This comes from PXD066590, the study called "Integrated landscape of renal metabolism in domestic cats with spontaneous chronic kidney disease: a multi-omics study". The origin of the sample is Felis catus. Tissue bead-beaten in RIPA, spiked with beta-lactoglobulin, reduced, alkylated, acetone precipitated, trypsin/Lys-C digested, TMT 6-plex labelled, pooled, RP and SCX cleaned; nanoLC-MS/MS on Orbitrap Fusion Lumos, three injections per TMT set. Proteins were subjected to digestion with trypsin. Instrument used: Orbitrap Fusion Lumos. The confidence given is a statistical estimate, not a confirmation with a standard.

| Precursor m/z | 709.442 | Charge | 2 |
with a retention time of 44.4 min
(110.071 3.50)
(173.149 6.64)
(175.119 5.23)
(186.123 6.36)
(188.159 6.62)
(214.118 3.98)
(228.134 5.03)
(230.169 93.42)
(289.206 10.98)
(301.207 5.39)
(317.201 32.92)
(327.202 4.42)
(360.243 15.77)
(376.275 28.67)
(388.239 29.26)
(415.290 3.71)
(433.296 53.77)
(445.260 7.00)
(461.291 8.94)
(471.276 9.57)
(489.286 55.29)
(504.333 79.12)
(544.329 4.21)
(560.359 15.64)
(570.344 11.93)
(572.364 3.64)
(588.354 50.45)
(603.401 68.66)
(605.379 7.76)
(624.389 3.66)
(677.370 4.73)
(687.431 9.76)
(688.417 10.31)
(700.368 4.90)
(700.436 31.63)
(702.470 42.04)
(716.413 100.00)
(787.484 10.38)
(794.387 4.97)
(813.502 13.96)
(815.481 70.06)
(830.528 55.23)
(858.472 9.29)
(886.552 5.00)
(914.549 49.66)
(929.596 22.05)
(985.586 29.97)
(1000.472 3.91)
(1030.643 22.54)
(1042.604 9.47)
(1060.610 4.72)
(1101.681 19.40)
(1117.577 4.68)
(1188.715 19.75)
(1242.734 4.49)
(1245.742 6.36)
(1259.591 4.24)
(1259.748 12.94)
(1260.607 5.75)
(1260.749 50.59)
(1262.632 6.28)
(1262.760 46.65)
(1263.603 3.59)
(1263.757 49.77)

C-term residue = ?
K = lysine.

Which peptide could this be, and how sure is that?
1) [TMT6plex]-SATVQVVAGK[TMT6plex] [99%]

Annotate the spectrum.
  376.275 y1+
  433.296 y2+
  504.333 y3+
  603.401 y4+
  702.470 y5+
  830.528 y6+
  929.596 y7+
  1030.643 y8+
  1101.681 y9+
  317.201 b1+
  388.239 b2+
  489.286 b3+
  588.354 b4+
  716.413 b5+
  815.481 b6+
  914.549 b7+
  985.586 b8+
  1042.604 b9+
  813.502 y6-NH3+
  471.276 b3-H2O+
  570.344 b4-H2O+
  289.206 a1+
  360.243 a2+
  461.291 a3+
  560.359 a4+
  688.417 a5+
  787.484 a6+
  886.552 a7+
  700.436 precursor-H2O++
  228.134 internal VQ
  327.202 internal VQV
  230.169 tag ion

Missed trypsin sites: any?
Count: 0.

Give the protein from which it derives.
Cystatin kininogen-type domain-containing protein (KNG1, A0ABI7ZEX4), residues 306 to 315.

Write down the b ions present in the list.
b1, b2, b3, b4, b5, b6, b7, b8 and b9.